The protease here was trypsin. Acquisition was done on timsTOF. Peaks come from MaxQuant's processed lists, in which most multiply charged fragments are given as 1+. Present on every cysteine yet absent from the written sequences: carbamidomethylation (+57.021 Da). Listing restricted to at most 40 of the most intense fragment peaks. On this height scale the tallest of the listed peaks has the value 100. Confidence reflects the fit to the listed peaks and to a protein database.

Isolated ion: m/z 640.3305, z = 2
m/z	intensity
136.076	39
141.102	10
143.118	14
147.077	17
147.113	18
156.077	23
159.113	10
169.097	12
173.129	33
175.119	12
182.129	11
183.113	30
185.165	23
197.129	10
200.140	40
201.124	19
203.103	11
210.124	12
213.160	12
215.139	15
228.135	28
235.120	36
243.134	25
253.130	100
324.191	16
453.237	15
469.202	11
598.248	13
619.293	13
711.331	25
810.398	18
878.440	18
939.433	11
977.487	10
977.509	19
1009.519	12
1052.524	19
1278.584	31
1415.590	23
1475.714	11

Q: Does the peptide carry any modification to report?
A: No.

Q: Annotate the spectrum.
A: 156.077 -> y1, 253.130 -> y2, 469.202 -> y4, 598.248 -> y5, 711.331 -> y6, 810.398 -> y7, 1052.524 -> y9, 228.135 -> b2, 235.120 -> y2-H2O, 210.124 -> b2-H2O, 324.191 -> b3-NH3, 453.237 -> b4-NH3, 1009.519 -> b9-H2O, 200.140 -> a2, 185.165 -> internal-VI-CO, 213.160 -> internal-VI, 215.139 -> internal-IE-CO, 243.134 -> internal-IE

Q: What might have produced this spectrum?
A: QVIEVLETDPH - 99%

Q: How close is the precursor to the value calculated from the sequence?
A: m/z calculated: 640.3301. Resulting error: +0.7 ppm.

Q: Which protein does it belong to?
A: Nucleobindin-2 (Nucb2, P81117), residues 60 to 70.

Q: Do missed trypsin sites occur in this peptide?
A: No.

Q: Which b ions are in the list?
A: b2.